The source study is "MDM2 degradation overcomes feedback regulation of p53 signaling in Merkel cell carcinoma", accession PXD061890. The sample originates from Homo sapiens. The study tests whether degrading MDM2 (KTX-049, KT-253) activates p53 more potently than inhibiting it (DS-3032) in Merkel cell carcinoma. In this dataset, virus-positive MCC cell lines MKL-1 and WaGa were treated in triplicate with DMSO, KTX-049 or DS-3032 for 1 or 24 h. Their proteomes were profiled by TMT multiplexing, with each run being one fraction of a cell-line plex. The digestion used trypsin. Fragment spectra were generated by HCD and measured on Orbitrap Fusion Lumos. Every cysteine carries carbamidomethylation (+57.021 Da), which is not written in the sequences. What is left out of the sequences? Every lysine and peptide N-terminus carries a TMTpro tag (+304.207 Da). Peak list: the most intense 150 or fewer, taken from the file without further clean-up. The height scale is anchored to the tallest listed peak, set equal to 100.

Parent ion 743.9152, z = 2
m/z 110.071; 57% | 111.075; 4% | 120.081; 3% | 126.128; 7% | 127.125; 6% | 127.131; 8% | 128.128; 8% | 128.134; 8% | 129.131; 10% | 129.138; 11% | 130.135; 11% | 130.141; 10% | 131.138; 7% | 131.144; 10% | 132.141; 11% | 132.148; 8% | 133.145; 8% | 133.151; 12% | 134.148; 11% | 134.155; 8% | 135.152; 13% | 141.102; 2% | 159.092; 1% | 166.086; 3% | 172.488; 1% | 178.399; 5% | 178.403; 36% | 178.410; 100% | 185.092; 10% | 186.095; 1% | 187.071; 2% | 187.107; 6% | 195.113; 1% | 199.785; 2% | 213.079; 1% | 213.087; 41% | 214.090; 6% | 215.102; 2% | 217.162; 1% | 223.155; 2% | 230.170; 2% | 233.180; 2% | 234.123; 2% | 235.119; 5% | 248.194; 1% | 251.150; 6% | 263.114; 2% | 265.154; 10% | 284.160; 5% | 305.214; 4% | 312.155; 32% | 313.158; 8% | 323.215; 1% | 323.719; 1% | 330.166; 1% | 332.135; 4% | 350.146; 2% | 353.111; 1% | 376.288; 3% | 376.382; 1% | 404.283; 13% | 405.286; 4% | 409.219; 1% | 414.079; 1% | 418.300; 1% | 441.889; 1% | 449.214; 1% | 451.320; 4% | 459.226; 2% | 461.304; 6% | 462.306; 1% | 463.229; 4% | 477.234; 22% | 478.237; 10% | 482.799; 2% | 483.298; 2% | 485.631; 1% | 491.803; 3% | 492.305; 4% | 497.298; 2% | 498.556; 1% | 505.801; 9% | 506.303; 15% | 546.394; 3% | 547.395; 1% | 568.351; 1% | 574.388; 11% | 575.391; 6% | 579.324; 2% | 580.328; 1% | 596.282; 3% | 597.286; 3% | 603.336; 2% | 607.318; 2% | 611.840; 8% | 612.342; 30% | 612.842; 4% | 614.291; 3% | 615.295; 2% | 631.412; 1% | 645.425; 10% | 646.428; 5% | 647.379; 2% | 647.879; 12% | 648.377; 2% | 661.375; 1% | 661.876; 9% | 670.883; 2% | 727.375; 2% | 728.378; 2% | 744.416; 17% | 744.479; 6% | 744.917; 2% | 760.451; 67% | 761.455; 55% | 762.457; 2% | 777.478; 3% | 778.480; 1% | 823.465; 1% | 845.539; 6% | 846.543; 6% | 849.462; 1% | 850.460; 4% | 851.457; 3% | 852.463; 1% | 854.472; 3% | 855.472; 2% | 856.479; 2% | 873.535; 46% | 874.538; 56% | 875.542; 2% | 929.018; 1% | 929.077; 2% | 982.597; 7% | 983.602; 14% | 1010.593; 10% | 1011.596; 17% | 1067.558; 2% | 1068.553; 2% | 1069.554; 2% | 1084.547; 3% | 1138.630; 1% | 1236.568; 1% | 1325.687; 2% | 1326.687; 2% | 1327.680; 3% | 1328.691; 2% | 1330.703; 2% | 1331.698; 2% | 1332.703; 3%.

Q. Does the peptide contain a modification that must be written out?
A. None to report.

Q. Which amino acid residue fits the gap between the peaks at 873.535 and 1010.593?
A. The gap is 137.058, which matches histidine (H), residue mass 137.059.

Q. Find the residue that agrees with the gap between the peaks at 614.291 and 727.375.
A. The match is leucine or isoleucine (L/I): gap 113.084, residue mass 113.084.

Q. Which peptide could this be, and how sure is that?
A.
- VGLADLHPDVF - near certain, 99%

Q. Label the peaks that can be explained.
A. H immonium = 110.071, H immonium 13C = 111.075, F immonium = 120.081, tag reporter = 126.128, tag reporter = 127.125, tag reporter = 127.131, tag reporter = 128.128, tag reporter = 128.134, tag reporter = 129.131, tag reporter = 129.138, tag reporter = 130.135, tag reporter = 130.141, tag reporter = 131.138, tag reporter = 131.144, tag reporter = 132.141, tag reporter = 132.148, tag reporter = 133.145, tag reporter = 133.151, tag reporter = 134.148, tag reporter = 134.155, tag reporter = 135.152, y1 = 166.086, y2 = 265.154, intact tag = 305.214, int. PDV = 312.155, int. PDV 13C = 313.158, int. HPD = 350.146, a1 = 376.288, b1 = 404.283, b1 13C = 405.286, int. HPDV = 449.214, y4-H2O = 459.226, b2 = 461.304, b2 13C = 462.306, int. DLHP = 463.229, y4 = 477.234, y4 13C = 478.237, b7^2 = 505.801, a3 = 546.394, a3 13C = 547.395, b3 = 574.388, b3 13C = 575.391, y5-H2O = 596.282, b9^2 = 611.840, y5 = 614.291, y5 13C = 615.295, b4 = 645.425, b4 13C = 646.428, b10^2 = 661.375, y6 = 727.375, b5 = 760.451, b5 13C = 761.455, b5 13C2 = 762.457, a6 = 845.539, a6 13C = 846.543, b6 = 873.535, a7 = 982.597, b7 = 1010.593